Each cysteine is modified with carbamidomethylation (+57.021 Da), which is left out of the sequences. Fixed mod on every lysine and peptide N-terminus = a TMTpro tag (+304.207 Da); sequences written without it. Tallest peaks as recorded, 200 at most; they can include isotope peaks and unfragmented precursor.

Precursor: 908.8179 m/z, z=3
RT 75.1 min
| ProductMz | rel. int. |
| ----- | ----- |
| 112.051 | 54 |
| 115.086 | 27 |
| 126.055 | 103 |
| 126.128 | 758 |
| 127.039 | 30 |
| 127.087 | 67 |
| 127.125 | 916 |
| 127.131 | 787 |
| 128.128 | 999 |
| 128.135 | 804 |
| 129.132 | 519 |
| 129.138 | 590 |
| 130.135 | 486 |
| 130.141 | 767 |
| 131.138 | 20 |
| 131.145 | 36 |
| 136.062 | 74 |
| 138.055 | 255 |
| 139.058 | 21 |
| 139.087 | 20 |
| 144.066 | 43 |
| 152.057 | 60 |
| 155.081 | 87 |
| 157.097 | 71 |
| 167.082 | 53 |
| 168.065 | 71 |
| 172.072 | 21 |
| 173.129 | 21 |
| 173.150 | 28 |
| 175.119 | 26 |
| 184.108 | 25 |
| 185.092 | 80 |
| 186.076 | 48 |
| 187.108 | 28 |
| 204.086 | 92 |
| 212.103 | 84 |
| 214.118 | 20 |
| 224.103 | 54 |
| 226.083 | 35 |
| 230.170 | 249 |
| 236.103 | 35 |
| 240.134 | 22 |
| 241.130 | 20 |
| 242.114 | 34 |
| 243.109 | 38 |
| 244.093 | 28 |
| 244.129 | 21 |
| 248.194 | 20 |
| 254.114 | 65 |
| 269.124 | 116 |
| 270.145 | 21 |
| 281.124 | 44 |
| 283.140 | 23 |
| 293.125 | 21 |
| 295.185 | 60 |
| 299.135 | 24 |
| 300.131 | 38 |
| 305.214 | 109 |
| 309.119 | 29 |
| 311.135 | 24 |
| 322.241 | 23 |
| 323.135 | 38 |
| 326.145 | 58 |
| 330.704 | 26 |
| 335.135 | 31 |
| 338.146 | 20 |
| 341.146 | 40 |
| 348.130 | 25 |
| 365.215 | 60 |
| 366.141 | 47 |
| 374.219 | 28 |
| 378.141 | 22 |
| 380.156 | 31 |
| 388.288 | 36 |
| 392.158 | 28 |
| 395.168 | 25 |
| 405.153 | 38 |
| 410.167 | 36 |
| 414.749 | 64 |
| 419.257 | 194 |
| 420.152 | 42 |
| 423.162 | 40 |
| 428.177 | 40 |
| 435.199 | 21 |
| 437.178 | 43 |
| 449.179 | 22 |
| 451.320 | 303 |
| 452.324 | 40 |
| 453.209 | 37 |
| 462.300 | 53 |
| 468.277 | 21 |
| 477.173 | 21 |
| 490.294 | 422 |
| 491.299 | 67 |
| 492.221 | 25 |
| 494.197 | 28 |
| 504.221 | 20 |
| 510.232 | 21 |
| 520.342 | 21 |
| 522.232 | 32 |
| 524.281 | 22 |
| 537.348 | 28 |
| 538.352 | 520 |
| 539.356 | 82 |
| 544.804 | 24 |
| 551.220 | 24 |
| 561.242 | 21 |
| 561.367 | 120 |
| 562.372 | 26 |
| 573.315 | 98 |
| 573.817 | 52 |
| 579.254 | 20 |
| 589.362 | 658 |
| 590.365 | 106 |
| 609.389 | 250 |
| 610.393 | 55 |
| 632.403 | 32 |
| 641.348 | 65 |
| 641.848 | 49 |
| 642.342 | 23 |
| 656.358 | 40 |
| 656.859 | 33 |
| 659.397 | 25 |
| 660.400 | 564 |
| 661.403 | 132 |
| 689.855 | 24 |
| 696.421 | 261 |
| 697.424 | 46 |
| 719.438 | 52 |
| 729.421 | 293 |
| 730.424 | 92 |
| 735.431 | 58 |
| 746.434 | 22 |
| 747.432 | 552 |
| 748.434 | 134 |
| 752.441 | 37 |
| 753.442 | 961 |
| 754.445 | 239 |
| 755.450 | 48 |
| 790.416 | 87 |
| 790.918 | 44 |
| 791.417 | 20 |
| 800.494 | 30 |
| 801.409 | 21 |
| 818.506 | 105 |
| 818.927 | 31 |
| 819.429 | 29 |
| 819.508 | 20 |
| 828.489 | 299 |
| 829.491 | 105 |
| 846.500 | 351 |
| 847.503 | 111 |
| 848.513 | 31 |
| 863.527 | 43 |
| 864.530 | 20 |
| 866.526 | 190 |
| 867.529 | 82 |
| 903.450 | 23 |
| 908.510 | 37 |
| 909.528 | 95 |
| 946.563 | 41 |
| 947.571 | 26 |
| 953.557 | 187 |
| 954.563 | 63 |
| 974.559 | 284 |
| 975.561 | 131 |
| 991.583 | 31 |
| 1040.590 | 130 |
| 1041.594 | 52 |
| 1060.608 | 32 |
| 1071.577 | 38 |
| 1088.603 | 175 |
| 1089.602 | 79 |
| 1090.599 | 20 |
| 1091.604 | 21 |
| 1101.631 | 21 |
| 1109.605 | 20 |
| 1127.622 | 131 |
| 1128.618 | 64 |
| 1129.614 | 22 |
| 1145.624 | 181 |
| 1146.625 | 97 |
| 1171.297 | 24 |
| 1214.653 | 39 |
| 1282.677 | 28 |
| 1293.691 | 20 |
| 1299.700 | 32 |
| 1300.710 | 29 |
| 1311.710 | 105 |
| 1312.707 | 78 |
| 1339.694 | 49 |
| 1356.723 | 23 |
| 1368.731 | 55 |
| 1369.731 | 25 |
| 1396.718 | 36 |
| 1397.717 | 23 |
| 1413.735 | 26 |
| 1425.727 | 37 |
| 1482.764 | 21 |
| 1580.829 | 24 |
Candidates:
1) NAVASVQNGPGGGPSSSSIGSASK | confident, 99%
PTMs: only the fixed ones | Monoisotopic mass: 2723.4335 Da | Intensity explained: 83% | Bonds covered: 23 of 23 | From protein: THO complex subunit 2 (THOC2, Q8NI27) | Position in protein: 1195-1218 | Taxon: Homo sapiens | Residues whose order the peaks leave open: none
Fragment assignments:
y1+ +K 451.320
y2+ +S 538.352
y3+ +A 609.389
y4+ +S 696.421
y5+ +G 753.442
y6+ +I 866.526
y7+ +S 953.557
y8+ +S 1040.590
y9+ +S 1127.622
y10+ +S 1214.653
y11+ +P 1311.710
y11++ 656.358
y12+ +G 1368.731
y14+ +GG 1482.764
y15++ +P 790.416
y16++ +G 818.927
b1+ +N 419.257
b2+ +A 490.294
b3+ +V 589.362
b4+ +A 660.400
b5+ +S 747.432
b6+ +V 846.500
b7+ +Q 974.559
b8+ +N 1088.603
b9+ +G 1145.624
b11+ +PG 1299.700
b12+ +G 1356.723
b13+ +G 1413.735
y2-H2O+ 520.342
y5-H2O+ 735.431
y7-H2O++ 468.277
y9-H2O+ 1109.605
y11-H2O+ 1293.691
b5-H2O+ 729.421
b6-H2O+ 828.489
b8-NH3+ 1071.577
b11-NH3+ 1282.677
b12-NH3+ 1339.694
b13-NH3+ 1396.718
a2+ 462.300
a3+ 561.367
a4+ 632.403
a5+ 719.438
a6+ 818.506
a7+ 946.563
a8+ 1060.608
int GP-CO 127.087
int GP 155.081
int PS-CO 157.097
int PS-H2O 167.082
int NG 172.072
int PS 185.092
int SV 187.108
int GPG 212.103
int GPS-H2O 224.103
int GPS 242.114
int QN 243.109
int NGP 269.124
int GGPS 299.135
int QNG 300.131
int NGPG 326.145
int PGGGPS 453.209
intact tag 305.214
tag reporter 126.128
tag reporter 127.125
tag reporter 127.131
tag reporter 128.128
tag reporter 128.135
tag reporter 129.132
tag reporter 129.138
tag reporter 130.135
tag reporter 130.141
tag reporter 131.138
tag reporter 131.145
y1+ isotope 452.324
b2+ isotope 491.299
y2+ isotope 539.356
a3+ isotope 562.372
b3+ isotope 590.365
y3+ isotope 610.393
y11++ isotope 656.859
b4+ isotope 661.403
y4+ isotope 697.424
b5-H2O+ isotope 730.424
b5+ isotope 748.434
y5+ isotope 754.445
y5+ 2nd isotope 755.450
y15++ isotope 790.918
y15++ 2nd isotope 791.417
y16++ isotope 819.429
a6+ isotope 819.508
b6-H2O+ isotope 829.491
b6+ isotope 847.503
b6+ 2nd isotope 848.513
y6+ isotope 867.529
a7+ isotope 947.571
y7+ isotope 954.563
b7+ isotope 975.561
y8+ isotope 1041.594
b8+ isotope 1089.602
b8+ 2nd isotope 1090.599
b8+ 3rd isotope 1091.604
y9+ isotope 1128.618
y9+ 2nd isotope 1129.614
b9+ isotope 1146.625
b11+ isotope 1300.710
y11+ isotope 1312.707
y12+ isotope 1369.731
b13-NH3+ isotope 1397.717

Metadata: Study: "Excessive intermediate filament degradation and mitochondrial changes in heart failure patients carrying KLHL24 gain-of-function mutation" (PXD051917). Species sampled: Homo sapiens. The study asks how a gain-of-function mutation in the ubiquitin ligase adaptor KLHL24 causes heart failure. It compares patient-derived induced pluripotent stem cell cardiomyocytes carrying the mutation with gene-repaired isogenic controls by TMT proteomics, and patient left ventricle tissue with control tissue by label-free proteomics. Protease for the digest: trypsin. Peptides were fragmented with HCD and the spectra were recorded on Orbitrap Exploris 480.